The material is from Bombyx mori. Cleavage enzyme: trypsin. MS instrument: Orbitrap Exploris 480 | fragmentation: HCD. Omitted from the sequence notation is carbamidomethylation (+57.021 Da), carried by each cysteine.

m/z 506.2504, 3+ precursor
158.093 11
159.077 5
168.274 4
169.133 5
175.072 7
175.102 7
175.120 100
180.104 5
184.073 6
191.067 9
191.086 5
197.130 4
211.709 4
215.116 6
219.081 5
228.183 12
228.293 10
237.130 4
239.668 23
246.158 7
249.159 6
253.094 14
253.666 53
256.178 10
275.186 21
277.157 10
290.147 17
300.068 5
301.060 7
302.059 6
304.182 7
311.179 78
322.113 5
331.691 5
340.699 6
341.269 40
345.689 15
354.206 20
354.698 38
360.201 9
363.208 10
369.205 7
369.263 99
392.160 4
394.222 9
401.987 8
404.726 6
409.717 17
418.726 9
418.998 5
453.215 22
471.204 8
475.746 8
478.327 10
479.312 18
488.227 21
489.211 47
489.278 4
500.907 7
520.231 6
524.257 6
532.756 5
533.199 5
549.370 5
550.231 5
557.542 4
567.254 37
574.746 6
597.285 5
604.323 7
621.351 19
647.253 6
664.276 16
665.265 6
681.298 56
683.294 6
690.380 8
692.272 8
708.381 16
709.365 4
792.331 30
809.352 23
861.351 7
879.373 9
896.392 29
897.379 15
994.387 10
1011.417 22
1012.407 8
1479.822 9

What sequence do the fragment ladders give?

A neutral mass of 1515.729 Da follows from the precursor at m/z 506.2504 with charge 3+.

The y ladder begins at 19.018 (water plus a proton) and is read from the C-terminus:
y1 175.120: +156.102 = R
y2 290.147: +115.027 = D
y3 453.215: +163.068 = Y
y4 567.254: +114.039 = N
y5 681.298: +114.044 = N
y6 809.352: +128.054 = Q
y7 896.392: +87.040 = S
y8 1011.417: +115.025 = D
From the last y ion to the whole peptide (MH+): 505.32 = a gap that this step does not resolve

b series read N-terminus first; origin at a proton (1.007):
b2 256.178: +255.171 = a gap that fits R + V (order open)
b3 369.263: +113.085 = L/I
b5 621.351: +252.088 = a gap that fits D + H (order open)
b6 708.381: +87.030 = S

b 369.263 plus y 1011.417 differs from the neutral mass plus two protons by 137.06 = H

Result: [255.171]LHDSQNNYDR, incomplete where a mass is shown. L is written for L/I.

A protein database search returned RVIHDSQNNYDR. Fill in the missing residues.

- RV: calculated 255.170, observed 255.171
Whole peptide: calculated 1515.718 Da, measured 1515.729.

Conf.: almost certain
Matched peaks: 158.093 (y1-NH3), 175.120 (y1), 228.183 (a2), 253.094 (int(HD)), 253.666 (b4²⁺), 256.178 (b2), 290.147 (y2), 311.179 (b5²⁺), 341.269 (a3), 345.689 (b6-H2O²⁺), 354.698 (b6²⁺), 369.263 (b3), 392.160 (int(NNY)), 409.717 (b7-H2O²⁺), 418.726 (b7²⁺), 453.215 (y3), 475.746 (b8²⁺), 524.257 (b9-NH3²⁺), 550.231 (y4-NH3), 567.254 (y4), 574.746 (y9²⁺), 604.323 (b5-NH3), 621.351 (b5), 664.276 (y5-NH3), 681.298 (y5), 690.380 (b6-H2O), 708.381 (b6), 792.331 (y6-NH3), 809.352 (y6), 879.373 (y7-NH3), 896.392 (y7), 994.387 (y8-NH3), 1011.417 (y8)